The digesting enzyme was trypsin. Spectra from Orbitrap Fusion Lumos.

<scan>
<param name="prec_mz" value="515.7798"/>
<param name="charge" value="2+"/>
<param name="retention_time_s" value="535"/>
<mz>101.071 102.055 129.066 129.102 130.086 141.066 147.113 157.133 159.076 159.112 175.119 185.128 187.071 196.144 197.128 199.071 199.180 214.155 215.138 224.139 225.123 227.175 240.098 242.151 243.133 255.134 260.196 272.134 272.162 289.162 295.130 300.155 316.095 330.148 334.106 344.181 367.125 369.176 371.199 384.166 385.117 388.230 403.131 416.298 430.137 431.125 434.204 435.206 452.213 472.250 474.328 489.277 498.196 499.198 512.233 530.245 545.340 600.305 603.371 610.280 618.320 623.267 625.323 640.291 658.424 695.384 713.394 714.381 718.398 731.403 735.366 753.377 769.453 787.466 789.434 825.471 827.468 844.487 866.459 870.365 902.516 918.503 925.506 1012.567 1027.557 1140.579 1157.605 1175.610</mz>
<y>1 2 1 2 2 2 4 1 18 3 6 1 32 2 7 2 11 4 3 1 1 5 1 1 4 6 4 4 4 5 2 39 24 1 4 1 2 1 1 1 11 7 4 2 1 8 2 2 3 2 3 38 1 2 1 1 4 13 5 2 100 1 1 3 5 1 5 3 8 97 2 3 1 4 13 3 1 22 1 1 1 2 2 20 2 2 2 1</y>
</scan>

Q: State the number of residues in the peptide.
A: Number of residues: 9.

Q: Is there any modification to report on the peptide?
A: No, there is none to report.

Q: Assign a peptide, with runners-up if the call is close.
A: DALLETVNR
Certainty: 99%

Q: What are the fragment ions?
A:
102.055	Imm-E
157.133	internal-AL-CO
159.076	a2
175.119	y1
185.128	internal-AL
187.071	b2
199.180	internal-LL-CO
215.138	internal-LE-CO
225.123	internal-LE-H2O
227.175	internal-LL
243.133	internal-LE
272.134	y2-NH3
272.162	a3
289.162	y2
300.155	b3
344.181	internal-LET
371.199	y3-NH3
388.230	y3
472.250	y4-NH3
489.277	y4
600.305	y5-H2O
618.320	y5
625.323	b6-H2O
713.394	y6-H2O
714.381	y6-NH3
731.403	y6
827.468	y7-NH3
844.487	y7

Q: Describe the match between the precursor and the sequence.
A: Error -0.4 ppm vs. calculated m/z 515.7800.

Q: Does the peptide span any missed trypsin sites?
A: No.

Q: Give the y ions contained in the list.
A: y1, y2, y3, y4, y5, y6 and y7.